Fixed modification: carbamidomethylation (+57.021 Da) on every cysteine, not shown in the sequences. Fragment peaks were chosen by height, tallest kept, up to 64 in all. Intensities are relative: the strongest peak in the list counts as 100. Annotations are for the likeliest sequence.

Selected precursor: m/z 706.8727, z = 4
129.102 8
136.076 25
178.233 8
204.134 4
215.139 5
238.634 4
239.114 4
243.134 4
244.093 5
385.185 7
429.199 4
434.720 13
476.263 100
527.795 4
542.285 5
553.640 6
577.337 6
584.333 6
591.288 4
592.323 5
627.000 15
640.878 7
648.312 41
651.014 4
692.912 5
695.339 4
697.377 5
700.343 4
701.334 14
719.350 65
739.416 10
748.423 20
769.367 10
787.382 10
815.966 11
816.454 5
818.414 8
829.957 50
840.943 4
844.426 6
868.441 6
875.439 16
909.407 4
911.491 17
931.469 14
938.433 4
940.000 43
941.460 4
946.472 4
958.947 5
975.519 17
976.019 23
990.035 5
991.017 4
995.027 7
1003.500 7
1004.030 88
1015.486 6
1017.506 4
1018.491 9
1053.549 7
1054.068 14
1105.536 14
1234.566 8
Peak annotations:
ion	m/z
y4	476.263
y4++	238.634
y5	591.288
y6	648.312
y7	719.350
y8	818.414
y9	875.439
y10	946.472
y11	1003.500
b10++	527.795
b11++	584.333
b12++	640.878
b14++	748.423
b15++	829.957
b15+++	553.640
b16++	911.491
b17++	940.000
b17+++	627.000
b18++	975.519
b19++	1004.030
y7-H2O	701.334
b14-H2O++	739.416
b19-H2O++	995.027
int. AGD	244.093
immonium Y	136.076
b18++ 13C	976.019
Peptide: TPAPRPPLSHLLSQYYGAGVAGDPGFR
Posterior probability: 99%
Elemental formula: C129H194N36O36
Monoisotopic mass: 2823.4456 Da
Error: +5.7 ppm
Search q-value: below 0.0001

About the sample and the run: Cleavage enzyme: trypsin. Fragmentation: HCD; instrument: Orbitrap Fusion Lumos.